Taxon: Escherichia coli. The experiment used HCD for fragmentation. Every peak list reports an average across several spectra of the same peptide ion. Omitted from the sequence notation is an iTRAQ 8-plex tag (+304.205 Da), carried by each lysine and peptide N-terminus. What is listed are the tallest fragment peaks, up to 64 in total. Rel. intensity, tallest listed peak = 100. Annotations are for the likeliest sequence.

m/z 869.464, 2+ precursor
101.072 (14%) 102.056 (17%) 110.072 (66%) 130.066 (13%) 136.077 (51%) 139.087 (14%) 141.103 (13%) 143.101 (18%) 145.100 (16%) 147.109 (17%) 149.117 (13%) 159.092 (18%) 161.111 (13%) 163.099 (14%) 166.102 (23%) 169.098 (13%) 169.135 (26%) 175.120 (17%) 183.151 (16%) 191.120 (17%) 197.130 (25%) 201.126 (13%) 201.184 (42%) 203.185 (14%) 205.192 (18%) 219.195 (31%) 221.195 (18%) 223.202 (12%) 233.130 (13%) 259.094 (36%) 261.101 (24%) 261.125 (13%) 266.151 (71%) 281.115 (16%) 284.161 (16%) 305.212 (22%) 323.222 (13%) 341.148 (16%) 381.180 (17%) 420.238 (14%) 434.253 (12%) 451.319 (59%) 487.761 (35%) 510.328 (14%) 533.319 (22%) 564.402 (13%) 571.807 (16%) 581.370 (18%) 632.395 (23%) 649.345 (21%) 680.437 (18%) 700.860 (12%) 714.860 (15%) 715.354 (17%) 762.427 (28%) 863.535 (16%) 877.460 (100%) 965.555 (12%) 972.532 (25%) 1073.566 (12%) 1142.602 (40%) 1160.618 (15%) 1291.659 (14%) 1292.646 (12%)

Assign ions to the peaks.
{"281.115": "y2", "420.238": "b1", "649.345": "b4", "762.427": "b5", "877.460": "b6", "1073.566": "b8", "1160.618": "b9", "1142.602": "b9-H2O", "305.212": "intact tag"}

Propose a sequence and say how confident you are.
DATGIDPVSLIAFD
Chance of being right: 99%
Other contenders: none

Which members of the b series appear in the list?
b1, b4, b5, b6, b8 and b9.

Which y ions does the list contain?
y2.